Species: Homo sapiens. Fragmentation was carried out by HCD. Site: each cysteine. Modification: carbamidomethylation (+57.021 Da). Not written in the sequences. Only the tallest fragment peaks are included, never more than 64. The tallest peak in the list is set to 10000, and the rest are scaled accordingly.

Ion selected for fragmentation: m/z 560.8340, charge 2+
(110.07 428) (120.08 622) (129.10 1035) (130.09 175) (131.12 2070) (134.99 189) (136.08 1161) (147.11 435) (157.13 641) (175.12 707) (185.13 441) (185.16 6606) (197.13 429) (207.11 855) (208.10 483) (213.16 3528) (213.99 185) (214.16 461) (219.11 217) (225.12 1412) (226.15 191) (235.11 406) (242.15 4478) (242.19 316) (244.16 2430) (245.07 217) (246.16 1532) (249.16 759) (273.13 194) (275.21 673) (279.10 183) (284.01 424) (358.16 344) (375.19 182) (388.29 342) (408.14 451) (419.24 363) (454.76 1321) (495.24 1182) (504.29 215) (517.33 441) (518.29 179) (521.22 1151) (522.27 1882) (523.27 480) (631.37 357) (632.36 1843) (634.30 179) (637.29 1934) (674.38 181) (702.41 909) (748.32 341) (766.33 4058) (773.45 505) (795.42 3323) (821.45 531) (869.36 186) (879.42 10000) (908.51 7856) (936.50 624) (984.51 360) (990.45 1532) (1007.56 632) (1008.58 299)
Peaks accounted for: 129.10: y1-H2O | 130.09: y1-NH3 | 136.08: imm Y | 147.11: y1 | 185.16: a2 | 213.16: b2 | 242.19: y2-H2O | 388.29: y3 | 408.14: internal YN[+0.9840]E | 454.76: y7 2+ | 504.29: y8 2+ | 517.33: y4 | 521.22: internal IYN[+0.9840]E | 632.36: y5 | 795.42: y6 | 908.51: y7
Candidate peptides:
1. LVIYN[+0.9840]EKLK (confidence 0.99)
Modified residues: deamidation on N5 | Calculated monoisotopic mass: 1119.6540 Da | Explained intensity: 39% | Backbone bonds with an ion: 7 of 8 | Observed mass: 1119.653 Da | Residues the ladder does not order: K7-L8
Apparently also in the isolation window: LQIEDFEAR [z=2] - 175.12: y1 | 242.15: b2 | 246.16: y2 | 375.19: y3 | 637.29: y5 | 766.33: y6 | 879.42: y7